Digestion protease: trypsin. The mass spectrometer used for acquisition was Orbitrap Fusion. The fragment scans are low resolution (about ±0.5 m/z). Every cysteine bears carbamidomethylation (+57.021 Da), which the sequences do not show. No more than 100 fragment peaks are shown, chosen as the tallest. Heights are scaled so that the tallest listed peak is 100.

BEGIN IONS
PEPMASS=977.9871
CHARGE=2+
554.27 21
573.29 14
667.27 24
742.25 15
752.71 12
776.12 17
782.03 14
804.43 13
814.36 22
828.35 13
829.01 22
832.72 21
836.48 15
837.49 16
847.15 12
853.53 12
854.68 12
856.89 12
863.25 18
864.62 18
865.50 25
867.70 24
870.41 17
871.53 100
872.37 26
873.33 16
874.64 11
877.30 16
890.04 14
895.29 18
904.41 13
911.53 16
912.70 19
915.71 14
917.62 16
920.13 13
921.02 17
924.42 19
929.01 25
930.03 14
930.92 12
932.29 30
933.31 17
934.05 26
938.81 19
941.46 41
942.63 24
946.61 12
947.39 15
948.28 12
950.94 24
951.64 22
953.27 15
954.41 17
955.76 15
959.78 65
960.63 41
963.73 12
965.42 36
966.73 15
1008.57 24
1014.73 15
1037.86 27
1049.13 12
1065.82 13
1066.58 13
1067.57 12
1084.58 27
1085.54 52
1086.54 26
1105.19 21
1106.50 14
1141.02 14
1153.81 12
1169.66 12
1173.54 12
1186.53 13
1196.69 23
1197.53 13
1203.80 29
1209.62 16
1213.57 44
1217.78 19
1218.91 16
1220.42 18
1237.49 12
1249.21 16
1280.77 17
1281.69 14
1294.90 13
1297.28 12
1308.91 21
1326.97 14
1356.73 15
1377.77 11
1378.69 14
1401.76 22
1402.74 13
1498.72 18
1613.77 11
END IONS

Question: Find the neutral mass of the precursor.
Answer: The value is 1953.960 Da, the product of (m/z − 1.00728) and 2.

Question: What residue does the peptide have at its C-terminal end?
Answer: Lysine (K)

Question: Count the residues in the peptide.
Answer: The peptide has 17 residues.

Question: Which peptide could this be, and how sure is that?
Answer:
* VLEDGDLQTLGFLDYEK	99%

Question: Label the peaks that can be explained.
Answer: 554.27 [y4], 667.27 [y5], 814.36 [y6], 871.53 [y7], 1085.54 [y9], 1213.57 [y10], 1498.72 [y13], 1613.77 [y14], 870.41 [b8], 1084.58 [b10], 1401.76 [b13], 954.41 [b9-NH3], 1066.58 [b10-H2O], 872.37 [y7 13C], 1086.54 [y9 13C], 1402.74 [b13 13C]

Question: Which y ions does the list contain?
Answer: y4, y5, y6, y7, y9, y10, y13 and y14.

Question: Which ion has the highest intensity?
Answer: m/z 871.53, ion y7, the last 7 residues (GFLDYEK), charge 1+.